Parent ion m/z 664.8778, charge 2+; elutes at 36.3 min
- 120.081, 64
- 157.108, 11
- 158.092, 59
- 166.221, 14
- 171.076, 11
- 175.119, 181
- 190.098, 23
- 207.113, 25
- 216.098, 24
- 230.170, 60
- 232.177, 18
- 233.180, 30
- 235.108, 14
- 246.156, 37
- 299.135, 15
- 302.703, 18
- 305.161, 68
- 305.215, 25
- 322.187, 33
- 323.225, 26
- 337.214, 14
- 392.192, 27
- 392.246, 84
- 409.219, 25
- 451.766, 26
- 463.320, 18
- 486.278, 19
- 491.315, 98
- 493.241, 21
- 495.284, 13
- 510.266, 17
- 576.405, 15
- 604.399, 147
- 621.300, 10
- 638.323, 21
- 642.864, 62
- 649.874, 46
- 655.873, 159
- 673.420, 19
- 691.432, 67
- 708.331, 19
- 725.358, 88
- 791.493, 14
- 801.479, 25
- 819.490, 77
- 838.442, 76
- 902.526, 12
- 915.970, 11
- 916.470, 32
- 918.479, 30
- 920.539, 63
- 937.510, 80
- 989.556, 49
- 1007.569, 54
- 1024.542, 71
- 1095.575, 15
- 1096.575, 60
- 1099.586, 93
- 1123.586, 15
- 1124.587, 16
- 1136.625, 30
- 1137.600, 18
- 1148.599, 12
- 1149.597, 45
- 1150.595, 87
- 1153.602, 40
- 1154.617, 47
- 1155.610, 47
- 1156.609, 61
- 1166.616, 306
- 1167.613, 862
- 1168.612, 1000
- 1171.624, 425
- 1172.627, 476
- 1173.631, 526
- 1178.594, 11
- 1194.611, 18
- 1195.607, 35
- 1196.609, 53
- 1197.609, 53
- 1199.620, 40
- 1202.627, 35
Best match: [TMTpro]-SVISQTSFR
Confidence in the match: 80%
Could also be: [TMTpro]-SVLSQTSFR [15%]
The sequence fits with Ile and with Leu.
Precursor neutral mass: 1327.741 Da
Peak assignments, taking the likeliest candidate: 175.12: y1+, 322.19: y2+, 409.22: y3+, 510.27: y4+, 638.32: y5+, 725.36: y6+, 838.44: y7+, 937.51: y8+, 392.25: b1+, 491.32: b2+, 604.40: b3+, 691.43: b4+, 819.49: b5+, 920.54: b6+, 1007.57: b7+, 157.11: y1-H2O+, 158.09: y1-NH3+, 305.16: y2-NH3+, 392.19: y3-NH3+, 493.24: y4-NH3+, 621.30: y5-NH3+, 708.33: y6-NH3+, 673.42: b4-H2O+, 801.48: b5-H2O+, 902.53: b6-H2O+, 989.56: b7-H2O+, 1136.63: b8-H2O+, 1137.60: b8-NH3+, 463.32: a2+, 576.41: a3+, 791.49: a5+, 655.87: precursor-H2O++, 120.08: imm. F, 305.22: whole tag

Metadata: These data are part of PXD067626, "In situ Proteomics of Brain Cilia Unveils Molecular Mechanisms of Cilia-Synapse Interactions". Species sampled: Mus musculus. The sample: extract: streptavidin-enriched biotinylated proteins; fraction: fraction 9. Protease used: trypsin. Fragmentation | HCD.